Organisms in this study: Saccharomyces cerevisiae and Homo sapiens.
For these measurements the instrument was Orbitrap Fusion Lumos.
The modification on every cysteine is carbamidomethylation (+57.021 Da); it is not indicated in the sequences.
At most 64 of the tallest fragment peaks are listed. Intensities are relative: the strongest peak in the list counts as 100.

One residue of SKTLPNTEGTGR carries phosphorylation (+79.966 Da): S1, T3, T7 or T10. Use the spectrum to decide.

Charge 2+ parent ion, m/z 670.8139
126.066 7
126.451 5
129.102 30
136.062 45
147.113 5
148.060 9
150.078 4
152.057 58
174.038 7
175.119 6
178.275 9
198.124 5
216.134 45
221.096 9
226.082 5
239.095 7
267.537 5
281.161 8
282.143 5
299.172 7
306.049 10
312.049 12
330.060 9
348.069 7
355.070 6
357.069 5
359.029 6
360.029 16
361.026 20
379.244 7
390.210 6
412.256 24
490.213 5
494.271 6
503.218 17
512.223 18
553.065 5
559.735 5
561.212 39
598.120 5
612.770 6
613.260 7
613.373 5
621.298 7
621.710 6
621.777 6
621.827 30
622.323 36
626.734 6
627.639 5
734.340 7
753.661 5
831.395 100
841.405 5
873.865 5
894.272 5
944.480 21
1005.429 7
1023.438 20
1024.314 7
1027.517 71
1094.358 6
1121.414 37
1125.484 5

T3 carries the modification: SKT[+79.9663]LPNTEGTGR. What is seen for b2 at 216.134 and y10 at 1125.484 fits T3 and does not fit S1. Localization to T3 is in line with y7 at 734.340, y8 at 831.395 and y9 at 944.480; localization to T7 is not. The ions y7 at 734.340, y8 at 831.395 and y9 at 944.480 fit T3 and not T10.

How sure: 0.99
Ion assignments:
| m/z | ion |
|---|---|
| 175.119 | y1 |
| 198.124 | b2-H2O |
| 216.134 | b2 |
| 299.172 | b3-H3PO4 |
| 390.210 | y4 |
| 412.256 | b4-H3PO4 |
| 621.827 | prec-H3PO4^2 |
| 622.323 | prec-H3PO4^2 iso1 |
| 734.340 | y7 |
| 831.395 | y8 |
| 944.480 | y9 |
| 1027.517 | y10-H3PO4 |
| 1125.484 | y10 |